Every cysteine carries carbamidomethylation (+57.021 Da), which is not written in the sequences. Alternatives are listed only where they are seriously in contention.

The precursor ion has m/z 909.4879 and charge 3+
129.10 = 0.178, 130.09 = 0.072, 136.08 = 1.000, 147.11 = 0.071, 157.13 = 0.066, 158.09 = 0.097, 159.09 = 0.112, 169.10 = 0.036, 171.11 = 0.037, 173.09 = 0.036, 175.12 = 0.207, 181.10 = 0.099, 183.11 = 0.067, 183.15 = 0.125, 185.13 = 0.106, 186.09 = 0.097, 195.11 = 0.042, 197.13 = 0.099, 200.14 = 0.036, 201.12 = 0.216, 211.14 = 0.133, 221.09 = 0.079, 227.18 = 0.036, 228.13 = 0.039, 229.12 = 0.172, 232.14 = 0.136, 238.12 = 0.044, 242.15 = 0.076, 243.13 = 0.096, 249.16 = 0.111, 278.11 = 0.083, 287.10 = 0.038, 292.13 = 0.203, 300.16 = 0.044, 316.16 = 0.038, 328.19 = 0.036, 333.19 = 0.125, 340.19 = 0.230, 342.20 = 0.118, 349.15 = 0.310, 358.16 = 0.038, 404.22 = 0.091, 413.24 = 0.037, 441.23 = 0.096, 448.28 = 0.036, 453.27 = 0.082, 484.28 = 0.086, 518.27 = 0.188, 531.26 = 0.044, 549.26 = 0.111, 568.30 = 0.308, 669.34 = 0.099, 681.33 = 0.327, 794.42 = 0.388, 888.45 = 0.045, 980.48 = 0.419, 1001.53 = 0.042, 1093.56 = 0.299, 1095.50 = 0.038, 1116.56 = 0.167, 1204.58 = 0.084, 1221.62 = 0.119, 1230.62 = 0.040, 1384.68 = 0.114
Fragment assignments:
175.12  y1 +R
232.14  y2 +G
333.19  y3 +T
404.22  y4 +A
518.27  y5 +N
681.33  y6 +Y
794.42  y7 +L
980.48  y9 +AD
1093.56  y10 +L
1221.62  y11 +Q
1384.68  y12 +Y
221.09  b2 +YG
349.15  b3 +Q
549.26  b5 +VT
888.45  b8 +PLE
1001.53  b9 +I
1116.56  b10 +D
158.09  y1-NH3
316.16  y3-NH3
531.26  b5-H2O
157.13  internal LA-CO
173.09  internal AT
183.11  internal VT-H2O
183.15  internal PL-CO
185.13  internal LA
186.09  internal GQ
200.14  internal QV-CO
201.12  internal VT
211.14  internal PL
227.18  internal IL
228.13  internal QV
229.12  internal ID
242.15  internal QL
243.13  internal LE
278.11  internal YN
292.13  internal YQ
300.16  internal LAD
340.19  internal PLE
342.20  internal IDI
358.16  internal EID
413.24  internal LADL
441.23  internal TPLE
453.27  internal PLEI
568.30  internal PLEID
136.08  immonium Y
Sequence: YGQVTPLEIDILYQLADLYNATGR
Match probability: 99%
Competing matches: none
Modified residues: none; Monoisotopic mass: 2725.3963 Da; Backbone bonds with an ion: 17 of 23; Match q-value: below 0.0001; From protein: EF-hand domain-containing protein (SLC25A12, A0ABI7Z6T5); Location: 260-283; Organism: Felis catus; Neutral mass: 2725.442 Da; Stretches of unproven order: Y1-G2, V4-T5, P6-E8, A16-D17

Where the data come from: The sample was obtained from Felis catus. Recorded for this sample: material: brain tissue; health: healthy. Digestion of the proteins employed trypsin. Mass spectrometer Q Exactive HF, fragmentation HCD.